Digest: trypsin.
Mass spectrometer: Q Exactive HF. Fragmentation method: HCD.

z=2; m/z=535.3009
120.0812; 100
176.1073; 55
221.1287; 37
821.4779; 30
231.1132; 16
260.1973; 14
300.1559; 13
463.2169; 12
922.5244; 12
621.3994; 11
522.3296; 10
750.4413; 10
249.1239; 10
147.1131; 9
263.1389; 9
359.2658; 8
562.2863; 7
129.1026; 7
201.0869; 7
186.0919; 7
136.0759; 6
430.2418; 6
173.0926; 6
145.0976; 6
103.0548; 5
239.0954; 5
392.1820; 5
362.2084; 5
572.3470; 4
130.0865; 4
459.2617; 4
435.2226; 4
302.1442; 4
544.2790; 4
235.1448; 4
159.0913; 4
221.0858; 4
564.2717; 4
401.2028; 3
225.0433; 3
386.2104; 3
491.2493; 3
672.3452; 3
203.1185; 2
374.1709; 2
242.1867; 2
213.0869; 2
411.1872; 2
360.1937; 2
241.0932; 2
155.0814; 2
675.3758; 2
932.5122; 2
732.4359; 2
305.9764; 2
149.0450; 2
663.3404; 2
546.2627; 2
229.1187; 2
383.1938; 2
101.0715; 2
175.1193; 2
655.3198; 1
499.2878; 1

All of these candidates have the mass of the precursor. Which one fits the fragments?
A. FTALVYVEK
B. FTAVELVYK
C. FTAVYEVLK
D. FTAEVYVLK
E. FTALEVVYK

Answer: D

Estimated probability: 0.99
Peak annotations:
immonium F: 120.0812
a2: 221.1287
y7: 821.4779
b2-H2O: 231.1132
y2: 260.1973
internal-AEV: 300.1559
internal-AEVY: 463.2169
y8: 922.5244
y5: 621.3994
y4: 522.3296
y6: 750.4413
b2: 249.1239
y1: 147.1131
internal-VY: 263.1389
y3: 359.2658
y1-H2O: 129.1026
internal-AE: 201.0869
immonium Y: 136.0759
internal-TA: 173.0926
internal-TA-CO: 145.0976
internal-EVY: 392.1820
internal-VYV: 362.2084
y1-NH3: 130.0865
internal-VY-CO: 235.1448
internal-TAEV: 401.2028
internal-EVYV: 491.2493
internal-EVY-H2O: 374.1709
y2-H2O: 242.1867
internal-TA-H2O: 155.0814
y6-H2O: 732.4359
internal-EV: 229.1187